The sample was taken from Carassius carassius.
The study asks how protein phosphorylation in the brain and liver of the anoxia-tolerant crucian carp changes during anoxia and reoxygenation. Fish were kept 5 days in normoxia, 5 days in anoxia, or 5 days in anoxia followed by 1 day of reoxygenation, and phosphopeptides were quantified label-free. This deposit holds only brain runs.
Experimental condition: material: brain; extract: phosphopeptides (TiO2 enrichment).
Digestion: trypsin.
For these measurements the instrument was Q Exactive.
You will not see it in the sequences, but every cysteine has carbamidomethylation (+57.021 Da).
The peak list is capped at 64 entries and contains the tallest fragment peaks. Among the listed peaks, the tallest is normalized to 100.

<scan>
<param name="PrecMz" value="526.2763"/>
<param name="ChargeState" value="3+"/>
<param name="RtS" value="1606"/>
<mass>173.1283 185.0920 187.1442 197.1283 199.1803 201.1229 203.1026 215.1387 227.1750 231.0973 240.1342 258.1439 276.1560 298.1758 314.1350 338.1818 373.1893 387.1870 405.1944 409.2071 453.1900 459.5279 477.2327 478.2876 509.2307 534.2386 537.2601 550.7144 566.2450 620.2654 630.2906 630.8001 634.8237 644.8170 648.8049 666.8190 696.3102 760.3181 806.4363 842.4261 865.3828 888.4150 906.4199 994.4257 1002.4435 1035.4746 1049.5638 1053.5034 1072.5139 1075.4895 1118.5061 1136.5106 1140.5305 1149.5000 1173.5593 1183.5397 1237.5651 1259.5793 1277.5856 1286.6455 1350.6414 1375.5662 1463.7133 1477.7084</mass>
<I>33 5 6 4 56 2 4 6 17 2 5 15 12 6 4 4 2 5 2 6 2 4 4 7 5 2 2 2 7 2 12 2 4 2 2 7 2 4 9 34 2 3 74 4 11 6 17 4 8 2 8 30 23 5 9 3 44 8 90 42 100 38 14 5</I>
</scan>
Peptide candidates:
1. IILTTEPM[+15.9949]KEEEK (0.99)
Mods: oxidation on M8
Mass error: +0.3 ppm
Matched intensity: 60%
Stretches of unproven order: P7-K9, E12-K13
Annotation:
m/z 187.1442: internal-LT-CO
m/z 197.1283: internal-LT-H2O
m/z 199.1803: a2
m/z 203.1026: y3^2
m/z 215.1387: internal-LT
m/z 227.1750: b2
m/z 231.0973: internal-TE
m/z 258.1439: y2-H2O
m/z 276.1560: y2
m/z 373.1893: internal-PM[+15.9949]K
m/z 387.1870: y3-H2O
m/z 405.1944: y3
m/z 509.2307: y8-H2O^2
m/z 534.2386: y4
m/z 666.8190: y11-H2O^2
m/z 760.3181: internal-PM[+15.9949]KEEE
m/z 842.4261: y7-CH4SO
m/z 888.4150: y7-H2O
m/z 906.4199: y7
m/z 1035.4746: y8
m/z 1072.5139: y9-CH4SO
m/z 1118.5061: y9-H2O
m/z 1136.5106: y9
m/z 1173.5593: y10-CH4SO
m/z 1237.5651: y10
m/z 1286.6455: y11-CH4SO
m/z 1350.6414: y11
m/z 1463.7133: y12